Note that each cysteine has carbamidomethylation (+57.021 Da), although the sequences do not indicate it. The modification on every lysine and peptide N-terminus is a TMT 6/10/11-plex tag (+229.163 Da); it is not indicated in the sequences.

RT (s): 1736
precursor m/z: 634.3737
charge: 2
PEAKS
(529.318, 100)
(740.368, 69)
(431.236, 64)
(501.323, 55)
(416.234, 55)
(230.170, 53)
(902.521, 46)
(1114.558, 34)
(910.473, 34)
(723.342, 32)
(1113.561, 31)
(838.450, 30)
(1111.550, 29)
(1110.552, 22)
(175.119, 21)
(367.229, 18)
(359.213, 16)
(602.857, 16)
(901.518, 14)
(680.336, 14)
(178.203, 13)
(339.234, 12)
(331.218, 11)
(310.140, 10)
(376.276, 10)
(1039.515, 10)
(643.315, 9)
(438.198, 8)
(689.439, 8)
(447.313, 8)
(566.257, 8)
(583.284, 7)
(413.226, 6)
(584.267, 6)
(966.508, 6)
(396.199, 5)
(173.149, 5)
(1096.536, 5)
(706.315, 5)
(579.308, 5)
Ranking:
#1 HPDIEAK	0.90
Modifications: only the fixed ones
Theoretical neutral mass: 1266.7338 Da
Precursor error: -0.7 ppm
Matched intensity: 14%
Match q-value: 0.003
Protein match: Cytochrome P450 2A5 (Cyp2a5, P20852)
Protein's organism: Mus musculus
Neutral mass: 1266.733 Da
Labelled peaks: 376.28 -> y1+, 447.31 -> y2+, 689.44 -> y4+, 901.52 -> y6+, 367.23 -> b1+, 579.31 -> b3+, 339.23 -> a1+, 230.17 -> intact tag
Likely co-fragmented peptide: EGIPPDQQR/2 at m/z 634.84, with 175.12 -> y1+, 416.23 -> b2+, 431.24 -> y3+, 529.32 -> b3+, 643.32 -> y5+, 740.37 -> y6+, 838.45 -> b6+, 910.47 -> y8+, 966.51 -> b7+

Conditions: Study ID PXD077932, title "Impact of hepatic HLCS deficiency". The sample was sourced from Mus musculus. The sample: run type: fraction series; material: liver; genotype: Hlcs floxed; time: 24 h fasted; tmt mix: eGFP-injected control and iCre-injected Hlcs liver knockout; fraction: 16. Protease: trypsin. Spectra were acquired by HCD fragmentation; the instrument was Orbitrap Fusion Lumos.